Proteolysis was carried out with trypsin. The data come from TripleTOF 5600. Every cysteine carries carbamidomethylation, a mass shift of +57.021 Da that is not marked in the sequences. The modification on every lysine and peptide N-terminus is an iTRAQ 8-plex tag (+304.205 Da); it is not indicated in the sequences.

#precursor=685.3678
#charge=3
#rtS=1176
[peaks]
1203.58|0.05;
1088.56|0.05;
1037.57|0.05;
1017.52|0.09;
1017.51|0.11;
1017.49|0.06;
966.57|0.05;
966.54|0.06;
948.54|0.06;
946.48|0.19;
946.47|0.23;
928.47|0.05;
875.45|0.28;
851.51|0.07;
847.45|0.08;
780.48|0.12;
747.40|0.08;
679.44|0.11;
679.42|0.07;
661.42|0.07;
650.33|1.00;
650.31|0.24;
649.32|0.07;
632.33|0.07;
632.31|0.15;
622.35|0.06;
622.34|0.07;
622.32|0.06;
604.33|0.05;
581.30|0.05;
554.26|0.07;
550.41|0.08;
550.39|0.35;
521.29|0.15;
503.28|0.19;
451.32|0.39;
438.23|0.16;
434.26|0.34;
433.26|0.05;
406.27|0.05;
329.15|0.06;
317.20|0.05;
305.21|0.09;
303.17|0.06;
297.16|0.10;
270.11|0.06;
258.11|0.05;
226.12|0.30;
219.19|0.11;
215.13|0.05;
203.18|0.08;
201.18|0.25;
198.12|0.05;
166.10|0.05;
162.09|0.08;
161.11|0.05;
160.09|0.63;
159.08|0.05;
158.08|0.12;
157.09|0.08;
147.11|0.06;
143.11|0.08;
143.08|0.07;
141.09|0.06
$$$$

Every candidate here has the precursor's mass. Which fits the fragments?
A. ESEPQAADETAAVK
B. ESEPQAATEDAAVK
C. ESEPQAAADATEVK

Candidate C. Match counts for b and y ions: 9 for A, 9 for B and 15 for C.

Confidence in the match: very high, 99%
Marked peaks:
- 143.08: internal AA
- 198.12: internal PQ-28
- 226.12: internal PQ
- 258.11: internal AAD
- 305.21: intact tag
- 329.15: internal AAAD
- 406.27: a_1
- 434.26: b_1
- 451.32: y_1
- 503.28: b_2-18
- 521.29: b_2
- 550.39: y_2
- 554.26: internal PQAAAD
- 622.34: a_3
- 632.31: b_3-18
- 650.33: b_3
- 661.42: y_3-18
- 679.44: y_3
- 780.48: y_4
- 847.45: a_5
- 851.51: y_5
- 875.45: b_5
- 928.47: b_6-18
- 946.48: b_6
- 948.54: y_6-18
- 966.54: y_6
- 1017.51: b_7
- 1037.57: y_7
- 1088.56: b_8
- 1203.58: b_9